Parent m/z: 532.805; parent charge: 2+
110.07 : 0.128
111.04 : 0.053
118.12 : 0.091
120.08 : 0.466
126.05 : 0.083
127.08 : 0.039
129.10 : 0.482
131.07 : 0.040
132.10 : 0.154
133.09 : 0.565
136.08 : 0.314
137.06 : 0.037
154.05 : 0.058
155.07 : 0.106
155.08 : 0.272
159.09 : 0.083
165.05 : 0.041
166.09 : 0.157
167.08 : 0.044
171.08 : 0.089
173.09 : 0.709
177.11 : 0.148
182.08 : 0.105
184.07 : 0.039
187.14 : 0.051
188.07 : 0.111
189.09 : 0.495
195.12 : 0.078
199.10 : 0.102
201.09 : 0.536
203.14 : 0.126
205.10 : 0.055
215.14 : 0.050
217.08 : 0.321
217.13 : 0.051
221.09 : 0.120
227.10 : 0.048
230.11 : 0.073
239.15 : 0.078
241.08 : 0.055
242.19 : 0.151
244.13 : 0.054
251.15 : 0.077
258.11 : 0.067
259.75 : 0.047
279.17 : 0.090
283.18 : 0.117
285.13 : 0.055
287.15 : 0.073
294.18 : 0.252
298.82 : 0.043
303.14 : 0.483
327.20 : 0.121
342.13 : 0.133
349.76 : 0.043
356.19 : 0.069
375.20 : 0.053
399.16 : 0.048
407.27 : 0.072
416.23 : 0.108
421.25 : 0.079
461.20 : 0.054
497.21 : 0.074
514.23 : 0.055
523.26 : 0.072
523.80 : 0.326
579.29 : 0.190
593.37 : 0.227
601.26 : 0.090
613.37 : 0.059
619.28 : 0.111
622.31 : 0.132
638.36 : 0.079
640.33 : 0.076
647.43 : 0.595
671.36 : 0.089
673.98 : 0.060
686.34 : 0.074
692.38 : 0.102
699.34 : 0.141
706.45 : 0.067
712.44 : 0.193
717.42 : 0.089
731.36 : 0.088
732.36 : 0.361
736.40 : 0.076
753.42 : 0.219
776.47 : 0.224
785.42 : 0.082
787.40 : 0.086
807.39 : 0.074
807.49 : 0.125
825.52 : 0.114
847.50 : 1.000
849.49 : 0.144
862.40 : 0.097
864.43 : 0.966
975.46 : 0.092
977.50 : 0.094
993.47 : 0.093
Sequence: QETLSVLKF
Chance of being right: 90%
PTMs: none
Elemental formula: C49H81N11O15
Calculated mass: 1063.5914 Da
Share of listed intensity explained: 15%
Neutral mass: 1063.595 Da
Annotated peaks:
- Imm-F, 120.08
- y1+, 166.09
- a2+, 230.11
- b2-NH3+, 241.08
- b2+, 258.11
- y2+, 294.18
- b3-NH3+, 342.13
- y3+, 407.27
- parent-H2O++, 523.80
- y5+, 593.37
- b6-H2O+, 640.33
- y6+, 706.45
- b7-H2O+, 753.42
- y7+, 807.49
Probably mixed in: AEGDLYLHF (2+, m/z 532.76): b2+ 201.09, y2+ 303.14, y3+ 416.23, y4+ 579.29, y5+ 692.38, y7+ 864.43, y8+ 993.47

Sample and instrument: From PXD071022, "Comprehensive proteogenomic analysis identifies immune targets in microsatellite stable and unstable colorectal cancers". Species sampled: Homo sapiens. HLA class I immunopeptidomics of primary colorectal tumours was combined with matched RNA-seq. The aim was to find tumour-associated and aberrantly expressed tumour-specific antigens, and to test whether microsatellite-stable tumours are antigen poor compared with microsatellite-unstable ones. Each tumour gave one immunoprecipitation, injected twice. Sample details: material: primary tumor tissue (sigmoid colon); clinical group: colon adenocarcinoma; extract: HLA class I peptides (W6/32 immunoprecipitation). No enzymatic digestion preceded the measurement of these peptides. The peptides were measured on Orbitrap Ascend.